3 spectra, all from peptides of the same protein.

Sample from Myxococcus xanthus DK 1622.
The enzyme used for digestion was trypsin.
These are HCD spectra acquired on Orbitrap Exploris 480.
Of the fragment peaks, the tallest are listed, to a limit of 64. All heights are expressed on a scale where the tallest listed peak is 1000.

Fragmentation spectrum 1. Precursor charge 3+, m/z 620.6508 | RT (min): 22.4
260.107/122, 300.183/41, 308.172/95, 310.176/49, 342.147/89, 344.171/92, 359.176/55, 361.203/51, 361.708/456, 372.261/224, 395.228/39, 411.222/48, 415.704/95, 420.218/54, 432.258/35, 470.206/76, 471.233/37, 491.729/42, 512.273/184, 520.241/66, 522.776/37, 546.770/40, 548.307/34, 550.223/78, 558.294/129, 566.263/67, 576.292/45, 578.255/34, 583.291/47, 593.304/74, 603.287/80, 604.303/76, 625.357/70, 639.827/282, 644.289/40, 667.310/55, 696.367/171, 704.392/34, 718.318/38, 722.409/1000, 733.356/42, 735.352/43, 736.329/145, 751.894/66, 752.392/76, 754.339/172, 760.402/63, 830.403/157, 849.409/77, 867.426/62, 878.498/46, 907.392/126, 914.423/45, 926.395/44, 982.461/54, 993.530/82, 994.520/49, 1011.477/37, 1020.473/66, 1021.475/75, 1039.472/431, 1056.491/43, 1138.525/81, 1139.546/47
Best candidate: IADHETSIDGVPITTYK
Conf.: 0.99
Ions assigned:
722.409 y6
361.708 y6 2+
1039.472 b10
512.273 y4
754.339 b7
736.329 b7-H2O
993.530 y9
849.409 b8-H2O
1021.475 b10-H2O
625.357 y5
566.263 b5
520.241 b10 2+
867.426 b8
667.310 b6
982.461 b9
310.176 y2
411.222 y3
878.498 y8
491.729 b9 2+
1011.477 a10
704.392 y6-H2O

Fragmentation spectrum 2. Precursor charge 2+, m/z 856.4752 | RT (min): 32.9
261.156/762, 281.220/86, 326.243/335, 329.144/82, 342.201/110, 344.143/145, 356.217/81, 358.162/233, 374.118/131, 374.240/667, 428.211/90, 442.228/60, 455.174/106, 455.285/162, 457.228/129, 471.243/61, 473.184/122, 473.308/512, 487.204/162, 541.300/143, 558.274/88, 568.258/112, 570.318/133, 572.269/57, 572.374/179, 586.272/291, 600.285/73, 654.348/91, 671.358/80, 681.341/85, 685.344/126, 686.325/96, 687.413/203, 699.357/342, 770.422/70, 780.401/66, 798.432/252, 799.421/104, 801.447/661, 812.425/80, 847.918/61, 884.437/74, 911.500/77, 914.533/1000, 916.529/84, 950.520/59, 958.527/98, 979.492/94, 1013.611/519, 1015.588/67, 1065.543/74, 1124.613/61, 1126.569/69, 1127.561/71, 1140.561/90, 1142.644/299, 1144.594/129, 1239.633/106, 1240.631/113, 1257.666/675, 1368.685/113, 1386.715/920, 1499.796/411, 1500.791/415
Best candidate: VLIEDEVLNDVVINK
Conf.: 0.99
Ions assigned:
914.533 y8
1386.715 y12
261.156 y2
1257.666 y11
374.240 y3
801.447 y7
1013.611 y9
473.308 y4
1500.791 y13 iso1
1499.796 y13
699.357 b6
326.243 b3
1142.644 y10
798.432 b7
358.162 internal IED
687.413 y6
572.374 y5
487.204 internal IEDE
455.285 b4
344.143 internal DEV
570.318 b5
374.118 internal EDE
457.228 internal DEVL
685.344 y12-NH3 2+
1368.685 y12-H2O
1240.631 y11-NH3
342.201 internal EVL
1239.633 b11
428.211 internal NDVV
681.341 b6-H2O
329.144 internal NDV
356.217 internal LIE
671.358 a6
911.500 b8
471.243 internal LIED
442.228 internal VLND

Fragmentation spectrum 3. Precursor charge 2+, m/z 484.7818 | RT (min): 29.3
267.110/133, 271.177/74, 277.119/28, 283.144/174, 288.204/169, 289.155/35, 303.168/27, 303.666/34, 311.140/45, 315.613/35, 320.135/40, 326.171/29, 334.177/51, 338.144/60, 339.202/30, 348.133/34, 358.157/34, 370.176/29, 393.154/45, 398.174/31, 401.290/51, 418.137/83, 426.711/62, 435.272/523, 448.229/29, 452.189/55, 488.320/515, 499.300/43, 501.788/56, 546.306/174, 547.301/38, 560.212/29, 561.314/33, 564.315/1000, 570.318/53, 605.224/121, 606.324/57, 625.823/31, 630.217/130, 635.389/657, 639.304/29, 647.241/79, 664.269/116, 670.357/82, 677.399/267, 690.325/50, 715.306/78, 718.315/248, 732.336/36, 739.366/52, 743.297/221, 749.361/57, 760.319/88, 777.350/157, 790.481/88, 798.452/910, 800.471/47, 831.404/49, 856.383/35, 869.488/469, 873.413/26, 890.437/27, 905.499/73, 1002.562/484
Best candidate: VAYFSILR
Conf.: 0.99
Ions assigned:
798.452 y6
635.389 y5
488.320 y4
869.488 y7
288.204 y2
271.177 y2-NH3
334.177 b3
401.290 y3
398.174 internal YFS

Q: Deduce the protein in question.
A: NAD kinase (nadK, Q1D1G0).

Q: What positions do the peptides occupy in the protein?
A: VLIEDEVLNDVVINK (154-168), IADHETSIDGVPITTYK (174-190), VAYFSILR (290-297).

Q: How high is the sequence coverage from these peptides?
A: The peptides include 40 of the 305 residues of the protein (13%).